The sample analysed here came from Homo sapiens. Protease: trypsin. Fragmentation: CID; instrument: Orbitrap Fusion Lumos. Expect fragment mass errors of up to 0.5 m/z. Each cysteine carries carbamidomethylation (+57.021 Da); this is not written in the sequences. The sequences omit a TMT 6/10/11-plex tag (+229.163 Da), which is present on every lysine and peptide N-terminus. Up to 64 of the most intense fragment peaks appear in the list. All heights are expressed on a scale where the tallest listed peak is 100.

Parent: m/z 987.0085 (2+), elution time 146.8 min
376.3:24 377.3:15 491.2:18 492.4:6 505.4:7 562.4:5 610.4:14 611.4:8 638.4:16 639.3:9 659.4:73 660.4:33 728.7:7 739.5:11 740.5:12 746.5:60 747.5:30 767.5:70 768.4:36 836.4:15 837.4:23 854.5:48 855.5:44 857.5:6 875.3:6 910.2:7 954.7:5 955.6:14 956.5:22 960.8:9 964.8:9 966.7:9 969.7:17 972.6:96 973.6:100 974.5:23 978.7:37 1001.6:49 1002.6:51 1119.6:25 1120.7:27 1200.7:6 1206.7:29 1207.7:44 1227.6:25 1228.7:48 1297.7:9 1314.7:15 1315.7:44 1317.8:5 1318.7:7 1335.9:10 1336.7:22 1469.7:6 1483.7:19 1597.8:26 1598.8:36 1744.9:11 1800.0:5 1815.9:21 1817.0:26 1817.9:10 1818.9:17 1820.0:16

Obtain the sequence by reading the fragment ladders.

The precursor ion at m/z 987.0085 carries charge 2+, so its neutral mass is 1972.002 Da.

y series (read from the C-terminus; start 19.018, water plus a proton):
y1 376.3: +357.3 = K(+229.16)
y2 505.4: +129.1 = E
y3 562.4: +57.0 = G
y4 659.4: +97.0 = P
y5 746.5: +87.1 = S
y7 972.6: +226.1 = a gap (could be E + P, or L/I + L/I, in either order)
y8 1119.6: +147.0 = F
y9 1206.7: +87.1 = S
y10 1335.9: +129.2 = E
From the end of the y ladder to the whole peptide (MH+): 637.1 = unidentified residues

From the N-terminus, the b series, with one proton (1.007) as its origin:
b1 377.3: +376.3 = F with the terminal +229.16
b2 491.2: +113.9 = N
b3 638.4: +147.2 = F
b4 767.5: +129.1 = E
b5 854.5: +87.0 = S
b6 1001.6: +147.1 = F
b8 1227.6: +226.0 = a gap (could be E + P, or L/I + L/I, in either order)
b9 1314.7: +87.1 = S
b(n) 1597.8: +283.1 = a gap (could be P + W, in either order)
MH+ less water exceeds the last b ion by 357.2, corresponding to K(+229.16)

What the steps support is FNFESF(226.0 Da)SPGEK; they leave the rest open.

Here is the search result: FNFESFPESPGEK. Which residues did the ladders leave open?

PE weighs 226.095, for the gap of 226.0.
Its calculated mass is 1971.998 Da, and the precursor gives 1972.002.

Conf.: 99%
Peak labels: y1 376.3; b1 377.3; b2 491.2; b2 M+1 492.4; y2 505.4; y3 562.4; a3 610.4; b3 638.4; y4 659.4; y4 M+1 660.4; a4 739.5; y5 746.5; y5 M+1 747.5; b4 767.5; b4 M+1 768.4; b5-H2O 836.4; b5-NH3 837.4; b5 854.5; y6-H2O 857.5; y7-H2O 954.7; y7-NH3 955.6; y7 972.6; b6 1001.6; y8 1119.6; y9 1206.7; b8 1227.6; b9-NH3 1297.7; b9 1314.7; y10-H2O 1317.8; y10-NH3 1318.7; y10 1335.9; b12 1597.8